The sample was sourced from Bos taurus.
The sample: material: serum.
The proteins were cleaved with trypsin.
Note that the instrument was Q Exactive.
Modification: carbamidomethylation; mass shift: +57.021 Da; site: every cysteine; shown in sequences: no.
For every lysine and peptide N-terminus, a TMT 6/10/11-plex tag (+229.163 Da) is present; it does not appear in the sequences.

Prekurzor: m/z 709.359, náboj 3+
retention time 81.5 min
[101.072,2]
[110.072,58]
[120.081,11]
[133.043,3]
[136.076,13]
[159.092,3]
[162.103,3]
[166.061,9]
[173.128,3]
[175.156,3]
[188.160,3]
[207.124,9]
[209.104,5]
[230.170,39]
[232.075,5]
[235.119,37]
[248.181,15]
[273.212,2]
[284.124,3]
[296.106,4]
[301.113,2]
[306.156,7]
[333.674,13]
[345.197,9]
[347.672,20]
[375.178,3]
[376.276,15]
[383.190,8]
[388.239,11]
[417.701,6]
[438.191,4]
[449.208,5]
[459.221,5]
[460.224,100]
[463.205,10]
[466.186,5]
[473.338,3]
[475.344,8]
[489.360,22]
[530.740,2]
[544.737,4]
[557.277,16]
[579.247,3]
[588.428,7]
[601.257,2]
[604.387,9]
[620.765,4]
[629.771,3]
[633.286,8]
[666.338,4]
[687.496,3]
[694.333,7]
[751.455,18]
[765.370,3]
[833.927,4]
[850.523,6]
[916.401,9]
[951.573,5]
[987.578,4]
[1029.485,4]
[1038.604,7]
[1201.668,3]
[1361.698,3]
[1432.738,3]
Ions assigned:
489.360,y2 +KL
604.387,y3 +D
751.455,y4 +F
850.523,y5 +V
951.573,y6 +T
1038.604,y7 +S
1201.668,y8 +Y
1361.698,y9 +C
1432.738,y10 +A
833.927,y12^2 +PH
345.197,b1 +D
460.224,b2 +D
557.277,b3 +P
694.333,b4 +H
347.672,b4^2
765.370,b5 +A
383.190,b5^2
463.205,b6^2 +C
544.737,b7^2 +Y
579.247,b8-H2O^2
629.771,b9-H2O^2
666.338,a4
207.124,internal PH-CO
209.104,internal HA
232.075,internal AC
235.119,internal PH
306.156,internal PHA
466.186,internal PHAC
110.072,H immonium
120.081,F immonium
133.043,C(cam) immonium
136.076,Y immonium
230.170,intact tag
Proposed peptide: DDPHACYSTVFDKL [0.99]
Bonds covered: 12 of 13; From protein: Albumin (ALB, P02769); Protein positions: 387-400; Species: Bos taurus